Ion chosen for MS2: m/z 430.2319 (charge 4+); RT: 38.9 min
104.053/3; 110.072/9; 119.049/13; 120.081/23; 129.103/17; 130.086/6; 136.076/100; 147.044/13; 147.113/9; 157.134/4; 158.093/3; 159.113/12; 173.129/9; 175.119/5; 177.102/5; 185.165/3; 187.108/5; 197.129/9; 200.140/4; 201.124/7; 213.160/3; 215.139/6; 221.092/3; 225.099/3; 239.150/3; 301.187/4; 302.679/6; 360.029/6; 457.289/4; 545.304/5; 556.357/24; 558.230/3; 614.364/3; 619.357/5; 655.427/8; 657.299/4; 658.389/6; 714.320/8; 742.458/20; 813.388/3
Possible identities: {"YGFSHEVGVSVVRPGK": "fairly high"}
Calculated mass: 1716.8948 Da
Precursor mass error: +2.2 ppm
Explained intensity: 61%
Cleavages seen: 7 of 15
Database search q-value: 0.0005
Observed mass: 1716.898 Da
Residues whose order the peaks leave open: Y1-G2, F3-V9, P14-G15
Ion assignments:
mz,ion
136.076,Imm-Y
556.357,y5
120.081,Imm-F
742.458,y7
129.103,y1-H2O
147.113,y1
110.072,Imm-H
655.427,y6
130.086,y1-NH3
187.108,y2-NH3
301.187,y3
457.289,y4
221.092,b2
225.099,int. SH

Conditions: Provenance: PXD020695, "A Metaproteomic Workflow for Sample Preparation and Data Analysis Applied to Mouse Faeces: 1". Conditions of this sample: organism: mouse gut metagenome; material: faeces. The digesting enzyme was trypsin. How were the spectra acquired? On Q Exactive HF, using HCD.